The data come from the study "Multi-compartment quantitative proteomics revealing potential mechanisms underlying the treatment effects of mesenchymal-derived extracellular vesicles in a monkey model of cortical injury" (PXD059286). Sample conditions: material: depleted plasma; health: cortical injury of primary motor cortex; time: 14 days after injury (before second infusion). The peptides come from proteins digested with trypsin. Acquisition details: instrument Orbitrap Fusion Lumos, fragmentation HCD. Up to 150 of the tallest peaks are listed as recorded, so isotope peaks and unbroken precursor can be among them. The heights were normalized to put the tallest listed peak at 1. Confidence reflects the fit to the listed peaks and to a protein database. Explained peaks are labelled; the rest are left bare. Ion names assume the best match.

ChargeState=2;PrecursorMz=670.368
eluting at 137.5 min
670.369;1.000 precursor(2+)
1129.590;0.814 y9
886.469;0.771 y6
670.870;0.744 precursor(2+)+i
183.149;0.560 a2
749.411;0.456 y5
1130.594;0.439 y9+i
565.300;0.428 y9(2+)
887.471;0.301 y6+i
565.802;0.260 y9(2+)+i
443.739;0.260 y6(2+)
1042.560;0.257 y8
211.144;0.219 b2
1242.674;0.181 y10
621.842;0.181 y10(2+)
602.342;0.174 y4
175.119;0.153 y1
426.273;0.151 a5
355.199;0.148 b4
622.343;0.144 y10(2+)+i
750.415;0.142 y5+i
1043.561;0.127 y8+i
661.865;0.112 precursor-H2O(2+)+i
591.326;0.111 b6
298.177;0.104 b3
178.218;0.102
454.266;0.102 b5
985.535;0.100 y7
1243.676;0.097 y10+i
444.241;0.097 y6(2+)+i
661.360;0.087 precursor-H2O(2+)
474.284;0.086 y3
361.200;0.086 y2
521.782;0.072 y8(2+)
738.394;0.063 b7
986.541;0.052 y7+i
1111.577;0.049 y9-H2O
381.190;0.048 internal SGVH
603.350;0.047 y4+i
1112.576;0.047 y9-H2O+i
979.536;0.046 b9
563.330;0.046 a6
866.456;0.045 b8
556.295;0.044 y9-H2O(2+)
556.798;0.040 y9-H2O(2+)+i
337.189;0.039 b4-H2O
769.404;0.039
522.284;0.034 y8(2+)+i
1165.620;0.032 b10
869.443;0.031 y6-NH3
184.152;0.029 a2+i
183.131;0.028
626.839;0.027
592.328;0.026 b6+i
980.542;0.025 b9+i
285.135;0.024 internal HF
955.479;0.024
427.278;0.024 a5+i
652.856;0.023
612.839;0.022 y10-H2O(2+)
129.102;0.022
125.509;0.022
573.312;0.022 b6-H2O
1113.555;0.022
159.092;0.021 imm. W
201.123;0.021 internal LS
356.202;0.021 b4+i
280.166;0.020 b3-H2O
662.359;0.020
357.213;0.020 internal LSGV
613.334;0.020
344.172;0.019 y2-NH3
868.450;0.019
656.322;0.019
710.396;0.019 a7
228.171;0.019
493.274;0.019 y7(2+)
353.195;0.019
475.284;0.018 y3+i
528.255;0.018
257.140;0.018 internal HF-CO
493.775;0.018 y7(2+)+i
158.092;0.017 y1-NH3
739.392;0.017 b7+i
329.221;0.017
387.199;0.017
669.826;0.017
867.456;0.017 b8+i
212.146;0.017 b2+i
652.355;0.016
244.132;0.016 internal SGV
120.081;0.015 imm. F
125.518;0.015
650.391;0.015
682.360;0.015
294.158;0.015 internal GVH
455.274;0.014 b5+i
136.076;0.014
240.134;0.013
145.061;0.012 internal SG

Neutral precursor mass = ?
Take the m/z, subtract 1.00728, multiply what remains by 2, and you get 1338.721 Da.

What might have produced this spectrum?
1. PLSGVHFQLWR (confidence 99%)

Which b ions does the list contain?
b2, b3, b4, b5, b6, b7, b8, b9 and b10.

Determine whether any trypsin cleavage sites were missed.
Count: 0.